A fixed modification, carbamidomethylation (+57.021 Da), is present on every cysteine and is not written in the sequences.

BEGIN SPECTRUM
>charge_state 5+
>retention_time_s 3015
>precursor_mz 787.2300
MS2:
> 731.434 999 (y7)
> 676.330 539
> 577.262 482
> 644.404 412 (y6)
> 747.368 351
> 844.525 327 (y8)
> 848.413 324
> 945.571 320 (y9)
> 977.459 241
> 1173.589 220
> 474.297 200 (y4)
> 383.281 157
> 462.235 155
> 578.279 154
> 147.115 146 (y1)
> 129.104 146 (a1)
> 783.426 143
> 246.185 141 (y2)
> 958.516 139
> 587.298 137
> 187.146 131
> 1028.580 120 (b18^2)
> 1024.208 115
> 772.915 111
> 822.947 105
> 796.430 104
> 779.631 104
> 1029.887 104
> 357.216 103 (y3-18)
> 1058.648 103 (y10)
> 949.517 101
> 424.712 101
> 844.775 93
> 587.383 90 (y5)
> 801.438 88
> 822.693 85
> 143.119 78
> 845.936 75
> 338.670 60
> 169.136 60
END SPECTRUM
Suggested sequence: (carb)-LFLKEPVETAVDNNSKVKTASKLCSALTLSGLVEVK (prob. 0.90)
Modifications: carbamylation on the N-terminus
Elemental formula: C173H295N45O56S
Theoretical neutral mass: 3931.1340 Da
Mass error: -5.2 ppm
Intensity explained: 41%
Cleavages seen: 10 of 35
Source protein: Anamorsin (CIAPIN1, Q6FI81)
Neutral mass: 3931.114 Da
Residues the ladder does not order: L1-K18, T19-A26, V33-E34

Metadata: Organism of origin: Homo sapiens. Fragmentation technique: HCD.